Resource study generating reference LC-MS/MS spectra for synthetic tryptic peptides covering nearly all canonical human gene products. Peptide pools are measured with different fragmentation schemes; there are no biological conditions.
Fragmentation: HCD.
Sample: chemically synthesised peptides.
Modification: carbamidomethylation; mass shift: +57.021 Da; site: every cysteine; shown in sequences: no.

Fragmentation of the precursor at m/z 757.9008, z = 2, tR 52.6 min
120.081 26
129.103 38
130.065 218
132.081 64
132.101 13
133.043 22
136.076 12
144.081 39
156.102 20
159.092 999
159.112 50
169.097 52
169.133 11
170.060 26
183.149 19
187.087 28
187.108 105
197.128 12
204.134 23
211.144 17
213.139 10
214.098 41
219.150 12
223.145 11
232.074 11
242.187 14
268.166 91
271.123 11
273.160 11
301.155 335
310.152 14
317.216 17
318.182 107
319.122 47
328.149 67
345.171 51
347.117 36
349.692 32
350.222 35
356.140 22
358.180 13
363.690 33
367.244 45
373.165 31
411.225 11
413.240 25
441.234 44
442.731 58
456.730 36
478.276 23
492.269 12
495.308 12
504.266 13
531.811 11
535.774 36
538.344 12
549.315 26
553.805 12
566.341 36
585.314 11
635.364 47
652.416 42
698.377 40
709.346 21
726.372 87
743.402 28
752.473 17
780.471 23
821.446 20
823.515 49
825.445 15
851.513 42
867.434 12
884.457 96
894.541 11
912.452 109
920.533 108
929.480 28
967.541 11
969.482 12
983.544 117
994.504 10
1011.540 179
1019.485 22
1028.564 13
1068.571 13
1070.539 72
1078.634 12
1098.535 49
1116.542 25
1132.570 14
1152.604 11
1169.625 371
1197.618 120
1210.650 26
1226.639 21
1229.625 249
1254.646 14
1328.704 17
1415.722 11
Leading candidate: VSVPLRQACWWL
Estimated confidence: 0.99
Other possibilities: none found
Modifications: only the fixed ones
Formula: C71H107N19O16S
Calculated mass: 1513.7864 Da
Backbone bonds with an ion: 11 of 11
Assigned peaks: y1+ 132.101 | imm. C(cam) 133.043 | imm. W 159.092 | a2+ 159.112 | b2-H2O+ 169.097 | b2+ 187.108 | b3-H2O+ 268.166 | y2+ 318.182 | internal PLR 367.244 | y3+ 504.266 | internal PLRQA 566.341 | b6+ 652.416 | internal PLRQAC 726.372 | a7+ 752.473 | b7+ 780.471 | a8+ 823.515 | b8+ 851.513 | a9+ 983.544 | b9-NH3+ 994.504 | b9+ 1011.540 | y7+ 1019.485 | y8+ 1132.570 | a10+ 1169.625 | b10+ 1197.618 | y9+ 1229.625 | y10+ 1328.704 | y11+ 1415.722